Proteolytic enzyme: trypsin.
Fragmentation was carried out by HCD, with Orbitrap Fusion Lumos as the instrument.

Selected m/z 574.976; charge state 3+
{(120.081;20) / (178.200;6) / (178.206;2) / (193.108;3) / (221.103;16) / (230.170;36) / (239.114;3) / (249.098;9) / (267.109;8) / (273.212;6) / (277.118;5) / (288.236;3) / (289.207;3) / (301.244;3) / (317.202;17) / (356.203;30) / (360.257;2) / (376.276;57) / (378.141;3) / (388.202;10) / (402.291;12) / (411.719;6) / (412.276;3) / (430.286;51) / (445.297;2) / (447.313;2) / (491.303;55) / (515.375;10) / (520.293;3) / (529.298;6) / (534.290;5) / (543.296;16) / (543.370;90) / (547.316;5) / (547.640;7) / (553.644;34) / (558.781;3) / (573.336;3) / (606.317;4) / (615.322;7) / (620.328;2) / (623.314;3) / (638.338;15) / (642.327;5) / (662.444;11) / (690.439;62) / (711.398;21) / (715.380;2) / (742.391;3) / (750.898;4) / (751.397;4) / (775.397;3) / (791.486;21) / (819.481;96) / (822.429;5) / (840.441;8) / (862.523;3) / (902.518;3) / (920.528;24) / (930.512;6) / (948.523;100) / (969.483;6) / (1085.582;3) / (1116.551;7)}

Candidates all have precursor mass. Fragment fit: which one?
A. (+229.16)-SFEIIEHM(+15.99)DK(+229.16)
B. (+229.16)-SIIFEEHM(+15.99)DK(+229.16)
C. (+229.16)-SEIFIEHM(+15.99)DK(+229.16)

(+229.16)-SIIFEEHM(+15.99)DK(+229.16), option B.

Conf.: 99%
Assignments: {"376.276": "y1", "491.303": "y2", "638.338": "y3", "775.397": "y4", "388.202": "y4^2+", "317.202": "b1", "430.286": "b2", "543.370": "b3", "690.439": "b4", "819.481": "b5", "948.523": "b6", "1085.582": "b7", "543.296": "b7^2+", "620.328": "y3-H2O", "711.398": "y4-CH4SO", "356.203": "y4-CH4SO^2+", "840.441": "y5-CH4SO", "969.483": "y6-CH4SO", "1116.551": "y7-CH4SO", "412.276": "b2-H2O", "930.512": "b6-H2O", "534.290": "b7-H2O^2+", "289.207": "a1", "402.291": "a2", "515.375": "a3", "662.444": "a4", "791.486": "a5", "920.528": "a6", "553.644": "prec-CH4SO^3+", "239.114": "EH-CO internal", "249.098": "EH-H2O internal", "267.109": "EH internal", "277.118": "FE internal", "120.081": "imm F", "230.170": "cleaved tag"}